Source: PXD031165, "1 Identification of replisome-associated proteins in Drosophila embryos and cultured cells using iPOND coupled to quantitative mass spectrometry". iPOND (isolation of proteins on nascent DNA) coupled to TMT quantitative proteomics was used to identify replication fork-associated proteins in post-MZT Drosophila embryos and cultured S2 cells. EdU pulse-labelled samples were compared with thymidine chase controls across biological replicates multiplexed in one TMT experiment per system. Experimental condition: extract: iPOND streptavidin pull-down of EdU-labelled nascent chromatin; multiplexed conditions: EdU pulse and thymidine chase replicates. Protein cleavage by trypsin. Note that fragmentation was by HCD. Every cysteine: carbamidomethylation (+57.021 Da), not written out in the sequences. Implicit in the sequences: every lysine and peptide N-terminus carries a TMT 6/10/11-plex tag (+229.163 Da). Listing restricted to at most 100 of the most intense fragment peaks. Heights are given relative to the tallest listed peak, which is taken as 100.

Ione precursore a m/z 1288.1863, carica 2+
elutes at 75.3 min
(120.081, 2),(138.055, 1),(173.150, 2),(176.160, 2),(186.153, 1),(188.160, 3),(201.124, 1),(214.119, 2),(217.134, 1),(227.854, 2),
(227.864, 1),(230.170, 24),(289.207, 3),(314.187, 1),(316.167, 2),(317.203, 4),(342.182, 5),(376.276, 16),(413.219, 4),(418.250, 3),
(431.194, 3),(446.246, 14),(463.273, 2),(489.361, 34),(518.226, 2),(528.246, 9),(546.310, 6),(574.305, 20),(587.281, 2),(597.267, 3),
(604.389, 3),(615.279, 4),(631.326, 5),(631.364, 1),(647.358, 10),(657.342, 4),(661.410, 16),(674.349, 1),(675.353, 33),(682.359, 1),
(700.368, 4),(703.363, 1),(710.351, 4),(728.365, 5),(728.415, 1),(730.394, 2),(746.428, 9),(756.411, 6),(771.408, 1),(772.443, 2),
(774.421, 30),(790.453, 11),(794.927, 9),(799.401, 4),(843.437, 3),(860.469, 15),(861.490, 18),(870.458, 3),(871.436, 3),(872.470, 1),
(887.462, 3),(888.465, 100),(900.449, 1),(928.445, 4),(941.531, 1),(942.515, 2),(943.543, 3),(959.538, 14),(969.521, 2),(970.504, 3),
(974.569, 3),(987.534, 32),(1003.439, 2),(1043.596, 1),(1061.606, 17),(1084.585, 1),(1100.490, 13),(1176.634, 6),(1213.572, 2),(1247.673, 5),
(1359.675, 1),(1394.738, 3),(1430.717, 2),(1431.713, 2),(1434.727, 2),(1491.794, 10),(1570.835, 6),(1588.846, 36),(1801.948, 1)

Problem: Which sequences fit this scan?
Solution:
* SEQTVNVPPFADSIAEGDIK | 99%

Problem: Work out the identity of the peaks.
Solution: 120.081 -> Imm-F; 201.124 -> int(TV); 214.119 -> int(VN); 230.170 -> tag ion; 289.207 -> a1; 316.167 -> int(PFA); 317.203 -> b1; 342.182 -> int(PPF); 376.276 -> y1; 413.219 -> int(PPFA); 418.250 -> a2; 431.194 -> int(PFAD); 446.246 -> b2; 489.361 -> y2; 518.226 -> int(PFADS); 528.246 -> int(PPFAD); 546.310 -> a3; 574.305 -> b3; 604.389 -> y3; 615.279 -> int(PPFADS); 647.358 -> a4; 657.342 -> b4-H2O; 661.410 -> y4; 675.353 -> b4; 746.428 -> a5; 756.411 -> b5-H2O; 772.443 -> y5-H2O; 774.421 -> b5; 790.453 -> y5; 794.927 -> y13++; 860.469 -> a6; 861.490 -> y6; 870.458 -> b6-H2O; 871.436 -> b6-NH3; 888.465 -> b6; 959.538 -> a7; 969.521 -> b7-H2O; 970.504 -> b7-NH3; 974.569 -> y7; 987.534 -> b7; 1043.596 -> y8-H2O; 1061.606 -> y8; 1084.585 -> b8; 1176.634 -> y9; 1247.673 -> y10; 1394.738 -> y11; 1491.794 -> y12; 1570.835 -> y13-H2O; 1588.846 -> y13; 1801.948 -> y15

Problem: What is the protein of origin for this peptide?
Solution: Dihydrolipoyllysine-residue succinyltransferase component of 2-oxoglutarate dehydrogenase complex, mitochondrial (Dlst, Q9VGQ1), residues 75 to 94.

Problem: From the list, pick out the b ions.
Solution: b1, b2, b3, b4, b5, b6, b7 and b8.

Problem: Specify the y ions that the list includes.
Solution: y1, y2, y3, y4, y5, y6, y7, y8, y9, y10, y11, y12, y13 and y15.